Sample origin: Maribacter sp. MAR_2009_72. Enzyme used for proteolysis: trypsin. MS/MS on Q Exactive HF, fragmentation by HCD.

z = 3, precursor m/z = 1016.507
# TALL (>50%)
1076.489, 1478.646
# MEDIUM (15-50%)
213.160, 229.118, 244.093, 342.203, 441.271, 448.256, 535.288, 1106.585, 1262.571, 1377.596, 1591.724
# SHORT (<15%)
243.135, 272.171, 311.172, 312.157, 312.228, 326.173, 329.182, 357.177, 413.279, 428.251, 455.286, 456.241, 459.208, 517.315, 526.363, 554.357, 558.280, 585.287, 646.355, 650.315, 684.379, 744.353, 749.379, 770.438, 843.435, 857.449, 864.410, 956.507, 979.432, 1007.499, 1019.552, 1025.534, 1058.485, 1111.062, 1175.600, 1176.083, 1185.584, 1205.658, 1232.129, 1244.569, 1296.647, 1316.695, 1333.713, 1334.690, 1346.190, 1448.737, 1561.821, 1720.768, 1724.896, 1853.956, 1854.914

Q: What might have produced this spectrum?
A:
1) GDALVEIEGNPVEYLDQVSPYLEANKGK, 99%

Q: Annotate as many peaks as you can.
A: 244.093 [b3]; 311.172 [int. NPV]; 326.173 [int. PVE]; 329.182 [a4]; 342.203 [int. LVE]; 357.177 [b4]; 428.251 [a5]; 455.286 [int. LVEI]; 456.241 [b5]; 517.315 [y5]; 585.287 [b6]; 646.355 [y6]; 1019.552 [y9]; 1025.534 [y18^2+]; 1106.585 [y10]; 1111.062 [y20^2+]; 1175.600 [y21^2+]; 1205.658 [y11]; 1232.129 [y22^2+]; 1296.647 [y23^2+]; 1316.695 [y12-17]; 1333.713 [y12]; 1346.190 [y24^2+]; 1448.737 [y13]; 1561.821 [y14]; 1724.896 [y15]; 1853.956 [y16]